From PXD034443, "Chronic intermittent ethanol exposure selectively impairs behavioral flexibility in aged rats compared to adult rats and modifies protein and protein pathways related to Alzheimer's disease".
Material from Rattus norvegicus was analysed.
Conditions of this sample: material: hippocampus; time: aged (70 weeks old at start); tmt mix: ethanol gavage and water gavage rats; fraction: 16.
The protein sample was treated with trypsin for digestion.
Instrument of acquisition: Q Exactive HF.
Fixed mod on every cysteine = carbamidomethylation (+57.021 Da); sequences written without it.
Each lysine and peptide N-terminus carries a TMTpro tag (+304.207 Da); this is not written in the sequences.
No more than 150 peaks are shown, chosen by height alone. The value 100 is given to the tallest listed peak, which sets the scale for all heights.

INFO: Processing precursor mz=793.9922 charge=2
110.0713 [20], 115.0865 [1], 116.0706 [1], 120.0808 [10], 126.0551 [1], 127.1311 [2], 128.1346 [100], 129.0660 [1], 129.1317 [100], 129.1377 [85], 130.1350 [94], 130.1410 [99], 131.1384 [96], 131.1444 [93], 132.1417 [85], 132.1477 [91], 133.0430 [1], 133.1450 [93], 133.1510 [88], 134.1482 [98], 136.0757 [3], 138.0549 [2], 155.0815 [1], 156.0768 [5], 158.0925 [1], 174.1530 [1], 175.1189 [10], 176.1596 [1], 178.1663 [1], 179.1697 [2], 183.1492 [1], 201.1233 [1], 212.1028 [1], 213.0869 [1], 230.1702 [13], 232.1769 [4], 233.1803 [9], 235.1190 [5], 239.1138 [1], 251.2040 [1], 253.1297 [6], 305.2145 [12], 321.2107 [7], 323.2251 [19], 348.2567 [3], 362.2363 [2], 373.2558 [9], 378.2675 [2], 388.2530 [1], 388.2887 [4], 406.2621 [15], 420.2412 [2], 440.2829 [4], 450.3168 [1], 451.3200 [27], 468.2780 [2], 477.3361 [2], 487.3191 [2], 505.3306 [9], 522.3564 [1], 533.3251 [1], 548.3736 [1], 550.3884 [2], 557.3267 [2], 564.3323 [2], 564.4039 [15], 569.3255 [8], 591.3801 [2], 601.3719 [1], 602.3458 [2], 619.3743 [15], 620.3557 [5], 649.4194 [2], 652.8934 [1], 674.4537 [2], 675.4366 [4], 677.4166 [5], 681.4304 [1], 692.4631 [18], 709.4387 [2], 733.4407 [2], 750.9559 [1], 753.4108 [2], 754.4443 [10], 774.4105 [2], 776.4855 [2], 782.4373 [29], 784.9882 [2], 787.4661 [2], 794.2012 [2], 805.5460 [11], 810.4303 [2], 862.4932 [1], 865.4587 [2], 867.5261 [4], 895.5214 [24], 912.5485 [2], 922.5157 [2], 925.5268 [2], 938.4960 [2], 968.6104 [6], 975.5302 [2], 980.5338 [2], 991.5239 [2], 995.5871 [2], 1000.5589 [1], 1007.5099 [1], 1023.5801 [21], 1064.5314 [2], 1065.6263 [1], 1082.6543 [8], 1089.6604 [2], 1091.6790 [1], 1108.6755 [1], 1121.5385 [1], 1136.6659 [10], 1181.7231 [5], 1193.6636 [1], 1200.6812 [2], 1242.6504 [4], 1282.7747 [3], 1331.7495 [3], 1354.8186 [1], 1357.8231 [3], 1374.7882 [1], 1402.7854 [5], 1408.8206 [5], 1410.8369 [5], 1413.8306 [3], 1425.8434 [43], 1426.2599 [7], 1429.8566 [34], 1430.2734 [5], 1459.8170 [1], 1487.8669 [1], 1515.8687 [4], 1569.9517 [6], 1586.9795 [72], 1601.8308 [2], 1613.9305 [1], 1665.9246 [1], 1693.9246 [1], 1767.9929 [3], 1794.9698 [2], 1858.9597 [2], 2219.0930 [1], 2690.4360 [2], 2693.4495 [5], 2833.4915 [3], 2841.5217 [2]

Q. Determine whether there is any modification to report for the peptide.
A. No, none to report.

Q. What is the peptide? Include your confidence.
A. TVNYIQLK (almost certain, 99%)

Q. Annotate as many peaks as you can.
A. 129.1317 [reporter ion], 128.1346 [reporter ion], 130.1410 [reporter ion], 134.1482 [reporter ion], 131.1384 [reporter ion], 130.1350 [reporter ion], 131.1444 [reporter ion], 133.1450 [reporter ion], 132.1477 [reporter ion], 133.1510 [reporter ion], 129.1377 [reporter ion], 132.1417 [reporter ion], 1586.9795 [p+], 782.4373 [b4+], 451.3200 [y1+], 895.5214 [b5+], 1023.5801 [b6+], 692.4631 [y3+], 564.4039 [y2+], 619.3743 [b3+], 406.2621 [b1+], 305.2145 [whole tag], 805.5460 [y4+], 1136.6659 [b7+], 754.4443 [a4+], 505.3306 [b2+], 1082.6543 [y6+], 968.6104 [y5+], 1181.7231 [y7+], 675.4366 [y3-NH3+], 867.5261 [a5+], 136.0757 [imm(Y)], 784.9882 [p-H2O++], 378.2675 [a1+], 477.3361 [a2+], 995.5871 [a6+], 674.4537 [y3-H2O+], 127.1311 [reporter ion], 487.3191 [b2-H2O+], 591.3801 [a3+], 602.3458 [b3-NH3+], 1108.6755 [a7+], 1065.6263 [y6-NH3+]

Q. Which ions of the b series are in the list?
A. b1, b2, b3, b4, b5, b6 and b7.

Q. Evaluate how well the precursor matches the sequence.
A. Calc. m/z 793.9917, error +0.6 ppm.